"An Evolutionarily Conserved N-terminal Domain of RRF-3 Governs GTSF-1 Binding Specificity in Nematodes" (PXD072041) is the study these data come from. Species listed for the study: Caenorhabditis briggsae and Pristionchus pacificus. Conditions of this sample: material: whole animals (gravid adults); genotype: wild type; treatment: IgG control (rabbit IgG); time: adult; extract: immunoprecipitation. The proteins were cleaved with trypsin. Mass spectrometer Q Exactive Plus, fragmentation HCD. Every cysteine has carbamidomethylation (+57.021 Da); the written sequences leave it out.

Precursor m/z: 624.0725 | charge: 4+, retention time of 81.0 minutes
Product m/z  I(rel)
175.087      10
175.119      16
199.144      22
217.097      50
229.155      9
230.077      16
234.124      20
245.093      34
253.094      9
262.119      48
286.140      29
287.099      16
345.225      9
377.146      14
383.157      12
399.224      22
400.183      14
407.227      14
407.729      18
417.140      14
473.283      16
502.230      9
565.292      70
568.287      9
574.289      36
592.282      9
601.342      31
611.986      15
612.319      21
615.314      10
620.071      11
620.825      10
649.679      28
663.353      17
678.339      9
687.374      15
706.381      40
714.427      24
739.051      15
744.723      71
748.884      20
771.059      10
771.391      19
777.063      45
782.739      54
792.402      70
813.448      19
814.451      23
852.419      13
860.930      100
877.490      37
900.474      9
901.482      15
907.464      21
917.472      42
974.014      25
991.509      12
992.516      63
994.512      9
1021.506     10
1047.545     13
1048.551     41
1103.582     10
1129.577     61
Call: FNDGLLIHSGNPVHDYIQQAVR (high)
Modified residues: none
Monoisotopic mass: 2492.2561 Da
Precursor error: +1.9 ppm
Intensity explained: 70%
Taxon: Pristionchus pacificus
Stretches of unproven order: G10-N11, P12-V13, A20-V21
Peak annotations:
175.119	y1
345.225	y3
473.283	y4
601.342	y5
714.427	y6
877.490	y7
992.516	y8
1129.577	y9
565.292	y9++
663.353	y11++
748.884	y13++
792.402	y14++
860.930	y15++
574.289	y15+++
917.472	y16++
611.986	y16+++
974.014	y17++
649.679	y17+++
687.374	y18+++
706.381	y19+++
744.723	y20+++
782.739	y21+++
262.119	b2
377.146	b3
852.419	y15-NH3++
245.093	b2-NH3
417.140	b4-NH3
234.124	a2
230.077	ND internal
253.094	HD internal
286.140	DGL internal
287.099	NDG internal
399.224	DGLL internal
400.183	NDGL internal
612.319	y16+++ iso1